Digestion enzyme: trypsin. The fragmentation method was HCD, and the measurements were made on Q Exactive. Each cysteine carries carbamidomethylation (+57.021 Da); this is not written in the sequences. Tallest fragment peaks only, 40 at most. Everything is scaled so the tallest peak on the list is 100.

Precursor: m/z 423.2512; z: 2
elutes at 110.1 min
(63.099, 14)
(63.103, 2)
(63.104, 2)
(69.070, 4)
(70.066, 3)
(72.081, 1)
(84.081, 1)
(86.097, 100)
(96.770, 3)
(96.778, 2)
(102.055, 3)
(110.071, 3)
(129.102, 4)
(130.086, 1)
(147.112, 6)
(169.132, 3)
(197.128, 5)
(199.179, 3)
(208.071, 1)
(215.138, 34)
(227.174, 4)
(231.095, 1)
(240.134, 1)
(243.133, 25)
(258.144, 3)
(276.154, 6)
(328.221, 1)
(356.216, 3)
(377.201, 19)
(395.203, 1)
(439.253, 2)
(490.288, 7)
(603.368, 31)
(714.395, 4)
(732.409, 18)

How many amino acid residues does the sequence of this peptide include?
It has 7 residues.

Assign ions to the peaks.
147.112 y1 +K, 276.154 y2 +E, 377.201 y3 +T, 490.288 y4 +I, 603.368 y5 +L, 732.409 y6 +E, 243.133 b2 +IE, 356.216 b3 +L, 129.102 y1-18, 130.086 y1-17, 258.144 y2-18, 714.395 y6-18, 215.138 a2, 328.221 a3, 199.179 internal LI-28, 227.174 internal LI, 231.095 internal TE, 84.081 immonium K-17, 86.097 immonium L/I, 102.055 immonium E

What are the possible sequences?
  IELITEK | 0.99

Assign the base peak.
The signal at m/z 86.097 is annotated immonium L/I: the immonium ion of leucine or isoleucine.

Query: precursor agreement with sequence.
Calc. m/z 423.2526, error -3.2 ppm.